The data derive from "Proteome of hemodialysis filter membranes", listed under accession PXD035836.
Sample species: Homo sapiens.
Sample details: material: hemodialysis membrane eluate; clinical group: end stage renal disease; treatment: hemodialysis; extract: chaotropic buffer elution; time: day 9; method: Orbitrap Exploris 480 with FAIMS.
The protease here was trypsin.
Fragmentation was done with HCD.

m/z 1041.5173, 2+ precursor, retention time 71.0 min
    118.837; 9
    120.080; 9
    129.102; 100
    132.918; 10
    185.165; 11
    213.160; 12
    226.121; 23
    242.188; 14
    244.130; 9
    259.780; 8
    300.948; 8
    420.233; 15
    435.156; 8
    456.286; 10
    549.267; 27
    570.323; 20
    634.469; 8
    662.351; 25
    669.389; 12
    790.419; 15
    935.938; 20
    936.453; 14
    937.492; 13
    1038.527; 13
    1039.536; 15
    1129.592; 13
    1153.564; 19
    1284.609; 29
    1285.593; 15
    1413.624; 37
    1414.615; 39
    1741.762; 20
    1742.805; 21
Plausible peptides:
- VLKDNVEMDTFQIEC[Carbamidomethyl]LK	0.99
Mods: carbamidomethylation on C15
Theoretical neutral mass: 2081.0173 Da
Precursor error: +1.3 ppm
Matched intensity: 69%
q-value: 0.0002
Protein's organism: Homo sapiens
Observed mass: 2081.020 Da
What each peak is:
ion	m/z
imm F	120.08
y1-H2O	129.10
a2	185.17
b2	213.16
y2-H2O	242.19
internal KD	244.13
y3	420.23
b4	456.29
y4	549.27
b5	570.32
y5	662.35
b6	669.39
y6	790.42
y7	937.49
y8	1038.53
y8 13C	1039.54
y9	1153.56
y10	1284.61
y11	1413.62
y14	1741.76